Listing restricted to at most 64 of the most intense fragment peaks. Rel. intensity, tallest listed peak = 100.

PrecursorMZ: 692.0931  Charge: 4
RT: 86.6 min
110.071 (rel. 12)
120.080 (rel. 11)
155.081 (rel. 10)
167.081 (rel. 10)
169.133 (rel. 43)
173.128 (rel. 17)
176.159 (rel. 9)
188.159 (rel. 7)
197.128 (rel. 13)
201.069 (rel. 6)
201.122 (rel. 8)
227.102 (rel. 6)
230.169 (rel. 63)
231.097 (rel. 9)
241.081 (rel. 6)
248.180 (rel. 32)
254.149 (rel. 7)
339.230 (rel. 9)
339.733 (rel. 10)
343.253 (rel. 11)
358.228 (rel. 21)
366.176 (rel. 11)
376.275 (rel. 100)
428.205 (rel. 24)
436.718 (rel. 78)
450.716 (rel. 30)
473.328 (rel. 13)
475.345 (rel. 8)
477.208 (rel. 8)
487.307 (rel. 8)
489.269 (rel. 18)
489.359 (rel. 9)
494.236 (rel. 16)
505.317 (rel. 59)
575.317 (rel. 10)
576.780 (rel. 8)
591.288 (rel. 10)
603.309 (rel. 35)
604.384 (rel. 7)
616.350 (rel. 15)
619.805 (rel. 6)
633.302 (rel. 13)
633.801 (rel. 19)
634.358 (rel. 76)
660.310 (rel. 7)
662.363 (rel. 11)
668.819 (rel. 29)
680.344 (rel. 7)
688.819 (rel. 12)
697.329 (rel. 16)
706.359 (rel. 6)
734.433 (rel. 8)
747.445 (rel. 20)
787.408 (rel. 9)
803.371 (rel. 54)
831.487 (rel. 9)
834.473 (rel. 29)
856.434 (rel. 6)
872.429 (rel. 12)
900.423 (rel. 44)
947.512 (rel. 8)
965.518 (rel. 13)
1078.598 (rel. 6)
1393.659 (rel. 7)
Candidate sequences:
1. (+229.16)-QMNMS(+79.97)PPPGNAGPVIMSIEEK(+229.16), almost certain
Elemental formula: C110[13C]8H196N27[15N]2O38PS3
Share of listed intensity explained: 58%
Bond coverage: 10 of 20
Neutral mass: 2764.343 Da
Order not shown by the fragments: M4-V14
Peaks accounted for:
- 155.081: PG internal
- 169.133: PV-CO internal
- 173.128: SI-CO internal
- 197.128: PV internal
- 201.122: SI internal
- 230.169: whole tag
- 254.149: GPV internal
- 358.228: b1
- 366.176: PPGN internal
- 376.275: y1
- 487.307: y2-H2O
- 489.269: b2
- 494.236: PPGNAG internal
- 505.317: y2
- 575.317: a3
- 603.309: b3
- 616.350: y3-H2O
- 634.358: y3
- 747.445: y4
- 803.371: b5-H3PO4
- 834.473: y5
- 900.423: b6-H3PO4
- 947.512: y6-H2O
- 965.518: y6
- 1078.598: y7
- 1393.659: b12-H3PO4

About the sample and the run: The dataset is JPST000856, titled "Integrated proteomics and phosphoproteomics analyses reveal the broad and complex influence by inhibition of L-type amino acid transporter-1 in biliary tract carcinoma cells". Organism: Homo sapiens. Conditions of this sample: strain: KKU-213; material: biliary tract cancer cells; extract: IMAC phosphopeptide enrichment. For digestion, trypsin was used. The measurements were made on Q Exactive.